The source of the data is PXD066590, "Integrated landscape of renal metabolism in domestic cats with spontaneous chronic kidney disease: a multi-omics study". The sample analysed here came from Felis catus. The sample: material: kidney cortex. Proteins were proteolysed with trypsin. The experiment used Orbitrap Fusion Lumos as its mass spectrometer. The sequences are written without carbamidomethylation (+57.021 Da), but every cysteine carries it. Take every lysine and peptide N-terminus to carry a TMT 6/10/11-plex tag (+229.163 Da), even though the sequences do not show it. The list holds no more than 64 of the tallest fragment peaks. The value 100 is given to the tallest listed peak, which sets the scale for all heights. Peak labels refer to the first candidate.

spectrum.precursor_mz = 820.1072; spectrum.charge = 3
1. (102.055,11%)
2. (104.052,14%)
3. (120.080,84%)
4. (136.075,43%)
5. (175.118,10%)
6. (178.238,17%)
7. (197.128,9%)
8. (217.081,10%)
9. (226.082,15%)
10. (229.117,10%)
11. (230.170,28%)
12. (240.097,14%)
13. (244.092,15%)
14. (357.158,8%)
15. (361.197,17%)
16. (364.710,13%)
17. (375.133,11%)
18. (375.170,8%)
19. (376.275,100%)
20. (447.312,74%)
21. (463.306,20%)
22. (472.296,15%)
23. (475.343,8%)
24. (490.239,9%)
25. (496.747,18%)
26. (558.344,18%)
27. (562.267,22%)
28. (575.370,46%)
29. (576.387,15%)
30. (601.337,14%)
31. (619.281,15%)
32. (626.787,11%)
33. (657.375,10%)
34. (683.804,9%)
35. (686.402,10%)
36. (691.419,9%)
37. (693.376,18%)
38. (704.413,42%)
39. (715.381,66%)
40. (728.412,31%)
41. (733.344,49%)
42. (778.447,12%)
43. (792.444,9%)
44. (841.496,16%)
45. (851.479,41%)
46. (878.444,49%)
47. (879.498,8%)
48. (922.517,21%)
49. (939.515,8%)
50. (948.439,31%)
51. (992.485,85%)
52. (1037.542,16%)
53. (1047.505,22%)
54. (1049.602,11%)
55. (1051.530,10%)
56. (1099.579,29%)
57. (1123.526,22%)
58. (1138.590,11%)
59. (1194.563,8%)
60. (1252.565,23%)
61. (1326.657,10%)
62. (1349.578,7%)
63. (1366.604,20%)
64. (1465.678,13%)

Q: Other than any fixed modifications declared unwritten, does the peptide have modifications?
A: None to report.

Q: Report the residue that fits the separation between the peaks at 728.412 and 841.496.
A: Here the gap is 113.084, a match for leucine or isoleucine (L/I) with its residue mass of 113.084.

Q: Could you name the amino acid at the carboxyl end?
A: It is lysine (K).

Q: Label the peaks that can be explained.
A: 102.055 E immonium, 120.080 F immonium, 136.075 Y immonium, 230.170 intact tag, 376.275 y1, 463.306 y2, 576.387 y3, 657.375 b4, 691.419 y4, 728.412 b5, 778.447 y5, 841.496 b6, 879.498 y6, 1049.602 y8, 1099.579 b8

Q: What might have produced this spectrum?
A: IDAQAIEEFYGLTSDISK, 99%

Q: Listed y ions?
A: y1, y2, y3, y4, y5, y6 and y8.

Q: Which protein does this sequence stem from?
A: Ubiquitin carboxyl-terminal hydrolase 46 (USP46, A0ABI7VZ16), residues 335 to 352; it is shared, with other genes numbering 1.

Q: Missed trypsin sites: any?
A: It has none.